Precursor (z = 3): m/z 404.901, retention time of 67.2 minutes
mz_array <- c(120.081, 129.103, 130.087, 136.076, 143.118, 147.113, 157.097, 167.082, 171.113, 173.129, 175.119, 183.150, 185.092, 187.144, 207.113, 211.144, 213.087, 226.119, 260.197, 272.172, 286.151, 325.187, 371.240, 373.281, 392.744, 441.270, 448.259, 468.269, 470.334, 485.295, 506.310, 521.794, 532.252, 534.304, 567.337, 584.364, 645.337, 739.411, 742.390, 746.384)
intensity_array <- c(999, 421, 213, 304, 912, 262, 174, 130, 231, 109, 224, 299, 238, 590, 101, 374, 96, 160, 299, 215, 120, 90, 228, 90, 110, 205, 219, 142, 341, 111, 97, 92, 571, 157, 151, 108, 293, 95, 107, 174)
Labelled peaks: 147.11: y1 +K, 260.20: y2 +L, 373.28: y3 +L, 187.14: y3^2, 129.10: y1-H2O, 130.09: y1-NH3
Putative peptide: IEDASNPLLLK
Reliability: 90%
PTMs: none | Cleavages seen: 3 of 10 | Protein match: MAP kinase-activated protein kinase 2 (Mapkapk2, P49138) | Residues: 361-371 | Neutral mass: 1211.681 Da

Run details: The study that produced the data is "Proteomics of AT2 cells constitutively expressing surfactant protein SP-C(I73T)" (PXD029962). Derived from Mus musculus. Sample details: strain: C57BL/6J; material: isolated lung alveolar type 2 cells; genotype: Sftpc I73T knock-in (I73T/CreERT). Digestion protease: trypsin. Recorded with HCD fragmentation (instrument: Q Exactive HF).